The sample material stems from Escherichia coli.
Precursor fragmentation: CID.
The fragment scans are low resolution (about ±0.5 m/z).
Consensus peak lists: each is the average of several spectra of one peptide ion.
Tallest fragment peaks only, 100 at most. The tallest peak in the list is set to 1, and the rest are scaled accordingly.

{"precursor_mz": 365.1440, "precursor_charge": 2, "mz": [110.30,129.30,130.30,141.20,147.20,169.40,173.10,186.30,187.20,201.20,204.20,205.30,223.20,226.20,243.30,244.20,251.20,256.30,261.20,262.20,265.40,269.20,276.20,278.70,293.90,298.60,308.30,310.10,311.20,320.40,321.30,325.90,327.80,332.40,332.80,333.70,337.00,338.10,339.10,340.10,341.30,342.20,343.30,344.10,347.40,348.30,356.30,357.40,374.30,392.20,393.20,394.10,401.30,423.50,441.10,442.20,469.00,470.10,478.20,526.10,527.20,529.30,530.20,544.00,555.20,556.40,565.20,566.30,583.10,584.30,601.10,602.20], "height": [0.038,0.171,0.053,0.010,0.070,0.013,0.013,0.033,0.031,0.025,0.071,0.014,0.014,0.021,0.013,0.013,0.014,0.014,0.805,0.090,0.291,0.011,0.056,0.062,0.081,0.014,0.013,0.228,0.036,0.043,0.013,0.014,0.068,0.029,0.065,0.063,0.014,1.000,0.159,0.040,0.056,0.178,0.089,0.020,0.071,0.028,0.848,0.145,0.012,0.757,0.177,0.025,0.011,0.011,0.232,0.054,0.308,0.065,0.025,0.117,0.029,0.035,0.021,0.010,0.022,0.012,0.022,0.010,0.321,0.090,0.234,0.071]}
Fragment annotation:
m/z 147.20: y1
m/z 201.20: b2
m/z 204.20: y2
m/z 261.20: y3
m/z 265.40: y5²⁺
m/z 293.90: y6²⁺
m/z 310.10: a3
m/z 338.10: b3
m/z 356.30: precursor-H2O²⁺
m/z 392.20: y4
m/z 393.20: y4 isotope
m/z 441.10: a4
m/z 469.00: b4
m/z 470.10: b4 isotope
m/z 526.10: b5
m/z 527.20: b5 isotope
m/z 529.30: y5
m/z 565.20: b6-H2O
m/z 566.30: b6-H2O isotope
m/z 583.10: b6
Interpretation: C(+39.99)GHMGGK (prob. 99%)
Theoretical neutral mass: 728.2734 Da
Share of listed intensity explained: 69%
Bond coverage: 6 of 6
Protein: Isocitrate lyase (aceA, P0A9G6)
Position in protein: 195-201
Taxon: Escherichia coli